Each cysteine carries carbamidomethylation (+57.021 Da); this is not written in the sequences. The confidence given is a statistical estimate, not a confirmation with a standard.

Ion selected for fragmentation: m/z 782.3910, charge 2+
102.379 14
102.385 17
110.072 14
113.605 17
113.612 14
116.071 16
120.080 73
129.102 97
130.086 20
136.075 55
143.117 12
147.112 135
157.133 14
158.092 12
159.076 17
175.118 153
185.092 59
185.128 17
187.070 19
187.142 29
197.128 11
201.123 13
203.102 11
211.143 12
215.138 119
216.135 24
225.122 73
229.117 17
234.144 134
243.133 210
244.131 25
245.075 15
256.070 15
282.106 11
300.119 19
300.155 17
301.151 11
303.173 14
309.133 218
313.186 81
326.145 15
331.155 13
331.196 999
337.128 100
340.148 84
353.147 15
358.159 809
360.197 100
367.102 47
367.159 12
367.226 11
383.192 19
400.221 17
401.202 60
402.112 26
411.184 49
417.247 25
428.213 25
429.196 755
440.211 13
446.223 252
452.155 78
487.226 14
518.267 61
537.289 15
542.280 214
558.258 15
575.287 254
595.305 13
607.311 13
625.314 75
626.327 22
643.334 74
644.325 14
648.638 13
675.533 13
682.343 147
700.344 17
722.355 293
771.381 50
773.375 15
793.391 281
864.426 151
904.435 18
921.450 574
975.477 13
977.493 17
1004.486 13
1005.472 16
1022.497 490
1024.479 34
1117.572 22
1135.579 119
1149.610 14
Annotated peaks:
- 175.118: y1
- 303.173: y2
- 360.197: y3
- 518.267: y5
- 575.287: y6
- 722.355: y7
- 793.391: y8
- 864.426: y9
- 921.450: y10
- 1022.497: y11
- 1135.579: y12
- 243.133: b2
- 358.159: b3
- 429.196: b4
- 542.280: b5
- 700.344: b7
- 771.381: b8
- 158.092: y1-NH3
- 558.258: y6-NH3
- 1004.486: y11-H2O
- 1005.472: y11-NH3
- 225.122: b2-H2O
- 340.148: b3-H2O
- 411.184: b4-H2O
- 625.314: b6-H2O
- 682.343: b7-H2O
- 215.138: a2
- 401.202: a4
- 773.375: p-H2O 2+
- 157.133: internal AL-CO
- 159.076: internal TG
- 185.128: internal AL
- 187.070: internal DA
- 201.123: internal LD-CO
- 229.117: internal LD
- 300.155: internal LDA
- 301.151: internal TGAA
- 120.080: imm F
Ranked matches:
- [Formyl]-TLDALTGAAFGASGQR (85%)
Modifications: formylation on the N-terminus
Chemical formula: C66H106N20O24
Precursor error: -0.9 ppm
Explained intensity: 64%
Backbone bonds with an ion: 13 of 15
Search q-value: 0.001
Precursor neutral mass: 1562.767 Da

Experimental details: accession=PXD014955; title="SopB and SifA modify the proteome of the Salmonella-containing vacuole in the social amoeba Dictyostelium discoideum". Organisms in this study: Dictyostelium discoideum and Salmonella enterica subsp. enterica serovar Typhimurium str. 14028S. Sample conditions: fraction: gel slice 5. The protease here was trypsin. Instrument: Q Exactive (fragmentation by HCD).